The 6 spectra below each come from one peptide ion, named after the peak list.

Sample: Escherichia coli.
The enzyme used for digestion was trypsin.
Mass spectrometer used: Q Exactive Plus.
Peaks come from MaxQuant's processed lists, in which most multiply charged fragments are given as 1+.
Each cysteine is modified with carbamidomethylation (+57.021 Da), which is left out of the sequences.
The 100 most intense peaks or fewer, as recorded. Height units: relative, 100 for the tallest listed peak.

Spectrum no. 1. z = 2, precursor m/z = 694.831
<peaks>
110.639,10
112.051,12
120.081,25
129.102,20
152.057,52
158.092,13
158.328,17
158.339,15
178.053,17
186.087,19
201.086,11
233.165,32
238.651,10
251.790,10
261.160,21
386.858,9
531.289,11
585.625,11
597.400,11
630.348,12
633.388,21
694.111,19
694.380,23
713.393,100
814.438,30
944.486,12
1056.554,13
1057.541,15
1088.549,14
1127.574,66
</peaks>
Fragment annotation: y4 = 531.289, y7 = 944.486, y9 = 1088.549, b2 = 186.087, a2 = 158.092
Candidate: NADGSWQVENLR
Reliability: probable

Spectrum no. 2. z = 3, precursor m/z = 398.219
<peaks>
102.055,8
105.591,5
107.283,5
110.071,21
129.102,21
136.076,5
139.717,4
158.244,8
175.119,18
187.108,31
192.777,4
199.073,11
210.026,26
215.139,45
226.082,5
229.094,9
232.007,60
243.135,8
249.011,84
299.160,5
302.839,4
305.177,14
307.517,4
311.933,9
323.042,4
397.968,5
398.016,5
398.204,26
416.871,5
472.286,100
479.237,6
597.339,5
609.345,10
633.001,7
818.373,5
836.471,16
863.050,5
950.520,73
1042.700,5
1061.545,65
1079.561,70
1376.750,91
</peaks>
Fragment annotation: y1 = 175.119, y4 = 472.286, y5 = 609.345, y5(2+) = 305.177, y8 = 836.471, y9 = 950.520, y10 = 1079.561, b2 = 243.135, y10-H2O = 1061.545, a2 = 215.139, NGG internal = 229.094, Imm-E = 102.055, Imm-H = 110.071
Candidate: IENGGLHPVTR
Reliability: secure

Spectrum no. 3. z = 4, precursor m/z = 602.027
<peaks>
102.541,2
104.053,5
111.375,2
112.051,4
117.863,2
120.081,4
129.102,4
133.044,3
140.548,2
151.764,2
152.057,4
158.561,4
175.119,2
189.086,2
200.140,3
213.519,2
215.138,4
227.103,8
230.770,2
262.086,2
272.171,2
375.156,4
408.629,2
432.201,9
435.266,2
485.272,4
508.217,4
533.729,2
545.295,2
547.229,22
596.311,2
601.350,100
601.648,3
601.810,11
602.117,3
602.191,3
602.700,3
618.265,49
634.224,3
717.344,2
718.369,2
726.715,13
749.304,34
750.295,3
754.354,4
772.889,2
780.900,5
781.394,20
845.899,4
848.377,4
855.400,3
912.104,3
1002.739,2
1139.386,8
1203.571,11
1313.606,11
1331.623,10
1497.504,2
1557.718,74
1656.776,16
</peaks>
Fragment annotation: y1 = 175.119, y2 = 272.171, y3 = 432.201, y4 = 547.229, y5 = 618.265, y6 = 749.304, y6(2+) = 375.156, y7 = 848.377, b13 = 1331.623, b15 = 1557.718, b16 = 1656.776, b8-NH3 = 855.400, b13-H2O = 1313.606, a2 = 129.102, AK internal = 200.140, PE internal = 227.103, Imm-M = 104.053, Imm-C(cam) = 133.044
Candidate: GVSYHEAKAETASPEVMADCPR
Reliability: probable

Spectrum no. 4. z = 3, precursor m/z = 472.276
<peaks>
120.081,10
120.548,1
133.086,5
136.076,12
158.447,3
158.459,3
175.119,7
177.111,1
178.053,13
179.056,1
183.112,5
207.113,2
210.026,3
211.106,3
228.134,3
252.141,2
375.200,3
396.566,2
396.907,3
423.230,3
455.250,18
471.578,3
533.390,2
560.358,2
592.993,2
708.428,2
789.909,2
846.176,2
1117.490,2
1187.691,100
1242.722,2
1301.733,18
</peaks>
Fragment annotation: y1 = 175.119, y3 = 375.200, y10 = 1187.691, y10(3+) = 396.566, y11 = 1301.733, b2 = 228.134, b2-NH3 = 211.106, Imm-Y = 136.076
Candidate: INPLRLGYIAER
Reliability: probable

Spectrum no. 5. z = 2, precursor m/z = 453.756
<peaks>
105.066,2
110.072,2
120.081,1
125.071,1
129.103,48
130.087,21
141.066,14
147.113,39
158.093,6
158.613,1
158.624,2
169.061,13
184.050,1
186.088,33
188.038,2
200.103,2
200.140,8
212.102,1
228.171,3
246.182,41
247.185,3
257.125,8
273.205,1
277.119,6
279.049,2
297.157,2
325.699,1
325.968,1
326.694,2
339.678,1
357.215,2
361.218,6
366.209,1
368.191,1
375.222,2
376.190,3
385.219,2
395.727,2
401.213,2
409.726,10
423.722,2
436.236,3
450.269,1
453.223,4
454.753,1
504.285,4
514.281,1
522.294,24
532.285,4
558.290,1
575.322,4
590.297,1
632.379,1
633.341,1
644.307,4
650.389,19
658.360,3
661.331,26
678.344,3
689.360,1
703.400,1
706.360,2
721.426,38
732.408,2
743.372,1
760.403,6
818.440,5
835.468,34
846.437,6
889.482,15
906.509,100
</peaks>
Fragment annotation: y1 = 147.113, y2 = 246.182, y3 = 375.222, y4 = 522.294, y5 = 650.389, y5(2+) = 325.699, y6 = 721.426, y6(2+) = 361.218, y7 = 835.468, b2 = 186.088, b3 = 257.125, b4 = 385.219, b5 = 532.285, b6 = 661.331, b7 = 760.403, y1-H2O = 129.103, y1-NH3 = 130.087, y2-H2O = 228.171, y3-H2O = 357.215, y4-H2O = 504.285, y5-H2O = 632.379, y7-NH3 = 818.440, y7-NH3(2+) = 409.726, b2-NH3 = 169.061, b4-NH3 = 368.191, b5-H2O = 514.281, b6-NH3 = 644.307, b7-NH3 = 743.372, a2 = 158.093, a6 = 633.341, a7 = 732.408, p = 906.509, AK internal = 200.140, FE internal = 277.119, FEV internal = 376.190, Imm-F = 120.081, y2+i = 247.185
Candidate: ANAKFEVK
Reliability: secure

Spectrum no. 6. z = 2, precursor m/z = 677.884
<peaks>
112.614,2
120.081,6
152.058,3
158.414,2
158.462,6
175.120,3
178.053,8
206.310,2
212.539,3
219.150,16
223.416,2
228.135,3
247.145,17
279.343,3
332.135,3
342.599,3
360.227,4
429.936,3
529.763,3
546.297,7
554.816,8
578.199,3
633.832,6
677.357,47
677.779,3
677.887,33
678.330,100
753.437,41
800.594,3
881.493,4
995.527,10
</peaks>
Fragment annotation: y7 = 753.437, y8 = 881.493, y9 = 995.527, y10(2+) = 554.816, b2 = 247.145, b3 = 360.227, y10-NH3(2+) = 546.297, a2 = 219.150, p(2+) = 677.887, LN internal = 228.135, Imm-F = 120.081
Candidate: FVLNQPANARPK
Reliability: probable